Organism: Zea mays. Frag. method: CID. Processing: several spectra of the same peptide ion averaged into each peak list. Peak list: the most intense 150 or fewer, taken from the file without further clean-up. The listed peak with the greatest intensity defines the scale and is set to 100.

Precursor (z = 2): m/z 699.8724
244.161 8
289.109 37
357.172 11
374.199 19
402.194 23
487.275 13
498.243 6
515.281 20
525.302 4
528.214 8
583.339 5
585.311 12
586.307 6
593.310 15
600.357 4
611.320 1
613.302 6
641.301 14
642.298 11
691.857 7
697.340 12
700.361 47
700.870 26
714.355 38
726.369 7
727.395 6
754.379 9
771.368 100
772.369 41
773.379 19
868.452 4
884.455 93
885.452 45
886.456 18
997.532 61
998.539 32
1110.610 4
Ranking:
  SSNILLGEGFHPK (prob. 0.99)
Molecular formula: C63H99N17O19
Calculated mass: 1397.7303 Da
Share of listed intensity explained: 78%
Order taken from the database: S1-N3, G9-H11, P12-K13
Interpreted peaks: y(2) (244.161); b(3) (289.109); internal LGEG (357.172); a(4) (374.199); b(4) (402.194); a(5) (487.275); b(5)-NH3 (498.243); b(5) (515.281); y(5) (585.311); y(5) M+1 (586.307); b(6)-NH3 (611.320); y(6)-NH3 (697.340); y(6) (714.355); y(7) (771.368); y(7) M+1 (772.369); y(7) M+2 (773.379); y(8) (884.455); y(8) M+1 (885.452); y(8) M+2 (886.456); y(9) (997.532); y(9) M+1 (998.539); y(10) (1110.610)